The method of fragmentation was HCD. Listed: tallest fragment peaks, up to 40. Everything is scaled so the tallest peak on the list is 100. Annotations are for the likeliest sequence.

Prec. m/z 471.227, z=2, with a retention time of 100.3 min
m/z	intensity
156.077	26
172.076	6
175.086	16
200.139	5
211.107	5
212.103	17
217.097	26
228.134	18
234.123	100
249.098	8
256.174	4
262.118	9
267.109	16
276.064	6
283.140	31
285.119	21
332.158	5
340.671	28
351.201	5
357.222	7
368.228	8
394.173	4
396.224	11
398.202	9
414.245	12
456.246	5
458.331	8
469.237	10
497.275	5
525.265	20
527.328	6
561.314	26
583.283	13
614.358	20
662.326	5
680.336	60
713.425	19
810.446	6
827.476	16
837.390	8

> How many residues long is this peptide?
It contains 8 residues.

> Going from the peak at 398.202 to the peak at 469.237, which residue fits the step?
The two peaks differ by 71.035; this matches alanine (A), residue mass 71.037.

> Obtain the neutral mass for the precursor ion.
M = (m/z − 1.00728) × 2 = 940.439 Da.

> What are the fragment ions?
ion	m/z
y1	156.077
int PN	212.103
a2	234.123
b2	262.118
y2-H2O	267.109
y5-H2O++	283.140
y2	285.119
y6-NH3++	332.158
y6++	340.671
int PNAI	396.224
y3	398.202
y4	469.237
int PNAIE	525.265
y5	583.283
y6-H2O	662.326
y6	680.336

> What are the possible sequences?
NFPNAIEH
Estimated probability: 99%
Close rivals: -

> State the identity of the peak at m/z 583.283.
The ion y5 accounts for m/z 583.283: the last 5 residues (NAIEH), charge 1+.

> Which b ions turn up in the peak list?
b2.